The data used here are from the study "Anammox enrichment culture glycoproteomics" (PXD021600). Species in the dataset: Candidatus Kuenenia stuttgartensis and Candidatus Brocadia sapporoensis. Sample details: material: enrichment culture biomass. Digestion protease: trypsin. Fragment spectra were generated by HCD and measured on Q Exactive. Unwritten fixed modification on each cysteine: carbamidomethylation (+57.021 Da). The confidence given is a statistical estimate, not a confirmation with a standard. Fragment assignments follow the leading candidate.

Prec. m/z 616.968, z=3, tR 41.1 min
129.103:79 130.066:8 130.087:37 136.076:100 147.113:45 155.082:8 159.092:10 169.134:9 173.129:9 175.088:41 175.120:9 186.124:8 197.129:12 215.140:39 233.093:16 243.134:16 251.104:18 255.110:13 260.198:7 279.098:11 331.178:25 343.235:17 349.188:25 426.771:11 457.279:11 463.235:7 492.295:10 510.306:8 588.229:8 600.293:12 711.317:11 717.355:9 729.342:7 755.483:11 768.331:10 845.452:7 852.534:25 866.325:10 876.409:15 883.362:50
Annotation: y1 = 147.113; y3 = 343.235; y4 = 457.279; y7 = 755.483; y8 = 852.534; y8++ = 426.771; y9++ = 492.295; b2 = 279.098; b8 = 866.325; y1-H2O = 129.103; y1-NH3 = 130.087; a2 = 251.104; internal PGLKN = 510.306; Imm-Y = 136.076
Candidates, best first:
1) YDGDGKDDMPGLKNPVK [high, 90%]
Modified residues: none; Formula: C79H125N21O28S; Theoretical neutral mass: 1847.8724 Da; Bond coverage: 7 of 16; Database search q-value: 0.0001; Residues the ladder does not order: Y1-D2, G3-D8, G11-K13, P15-V16